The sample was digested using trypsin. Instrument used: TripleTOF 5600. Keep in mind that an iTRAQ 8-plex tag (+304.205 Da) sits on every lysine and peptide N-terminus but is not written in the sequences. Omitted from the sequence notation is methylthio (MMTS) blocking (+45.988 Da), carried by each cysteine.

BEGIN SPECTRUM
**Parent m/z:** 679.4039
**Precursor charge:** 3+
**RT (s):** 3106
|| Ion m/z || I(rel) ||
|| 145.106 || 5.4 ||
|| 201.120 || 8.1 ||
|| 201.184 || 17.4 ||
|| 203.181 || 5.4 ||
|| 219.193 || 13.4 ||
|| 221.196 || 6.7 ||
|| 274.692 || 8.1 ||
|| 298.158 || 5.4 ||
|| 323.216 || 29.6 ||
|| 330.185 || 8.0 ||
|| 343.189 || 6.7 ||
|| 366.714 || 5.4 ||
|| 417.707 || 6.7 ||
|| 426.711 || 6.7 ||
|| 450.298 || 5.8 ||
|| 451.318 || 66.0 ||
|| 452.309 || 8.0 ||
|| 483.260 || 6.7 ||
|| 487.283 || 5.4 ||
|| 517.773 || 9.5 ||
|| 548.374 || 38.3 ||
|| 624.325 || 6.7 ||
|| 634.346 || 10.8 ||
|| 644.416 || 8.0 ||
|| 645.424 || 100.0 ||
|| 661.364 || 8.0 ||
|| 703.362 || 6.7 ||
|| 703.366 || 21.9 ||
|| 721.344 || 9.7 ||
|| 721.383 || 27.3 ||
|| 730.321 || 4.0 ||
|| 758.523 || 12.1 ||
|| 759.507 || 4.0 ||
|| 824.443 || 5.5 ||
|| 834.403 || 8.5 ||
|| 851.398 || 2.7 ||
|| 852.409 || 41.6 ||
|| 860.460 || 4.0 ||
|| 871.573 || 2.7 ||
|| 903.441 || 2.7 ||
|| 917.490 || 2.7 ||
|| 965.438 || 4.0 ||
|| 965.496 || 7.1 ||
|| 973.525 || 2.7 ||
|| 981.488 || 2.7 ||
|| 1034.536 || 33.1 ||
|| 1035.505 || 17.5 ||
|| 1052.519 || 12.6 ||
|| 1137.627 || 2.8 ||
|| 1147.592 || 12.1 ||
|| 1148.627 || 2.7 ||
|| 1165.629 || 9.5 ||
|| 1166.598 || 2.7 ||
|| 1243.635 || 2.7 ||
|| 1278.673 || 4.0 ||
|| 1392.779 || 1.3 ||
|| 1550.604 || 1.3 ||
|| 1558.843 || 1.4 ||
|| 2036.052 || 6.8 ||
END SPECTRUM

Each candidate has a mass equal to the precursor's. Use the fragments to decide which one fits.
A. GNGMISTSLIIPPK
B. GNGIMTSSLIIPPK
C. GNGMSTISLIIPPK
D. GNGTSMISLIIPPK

D
Matched b and y ions by option: 8 for A, 8 for B, 9 for C and 11 for D.

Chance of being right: 99%
Explained peaks:
274.692  y2²⁺
323.216  y3²⁺
451.318  y1
548.374  y2
634.346  b4
645.424  y3
703.366  b5-H2O
721.383  b5
834.403  b6-H2O
852.409  b6
965.496  b7
1034.536  b8-H2O
1035.505  b8-NH3
1052.519  b8
1137.627  a9
1147.592  b9-H2O
1165.629  b9